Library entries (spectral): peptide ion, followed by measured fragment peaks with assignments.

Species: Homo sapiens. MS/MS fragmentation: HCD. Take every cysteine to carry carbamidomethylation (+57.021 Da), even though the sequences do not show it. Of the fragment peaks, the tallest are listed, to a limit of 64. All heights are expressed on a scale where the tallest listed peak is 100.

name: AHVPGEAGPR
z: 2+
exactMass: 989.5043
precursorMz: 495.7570
M/Z|intensity|label
110.072|5.8|imm H
129.103|2.0|
136.087|2.8|
155.082|1.3|int PG
166.061|5.2|
175.120|1.4|y1
181.109|7.9|a2
192.077|13.5|
203.122|1.6|
209.104|77.3|b2
209.139|2.8|int HV-CO
212.140|1.5|
237.135|2.8|int HV
255.146|2.2|y2-NH3
284.125|1.8|int PGE
290.162|4.5|b3-H2O
308.172|34.2|b3
312.167|2.1|y3-NH3
329.193|1.1|y3
342.177|2.4|y7 2+
355.161|1.6|int PGEA
383.204|1.4|y4-NH3
400.231|9.0|y4
404.230|1.6|
452.258|4.7|
477.825|1.1|
586.299|2.7|y6
623.316|1.6|
665.343|1.1|y7-H2O
666.322|2.4|y7-NH3
683.348|100.0|y7
782.416|22.3|y8
875.427|1.2|
Chance of being right: 90%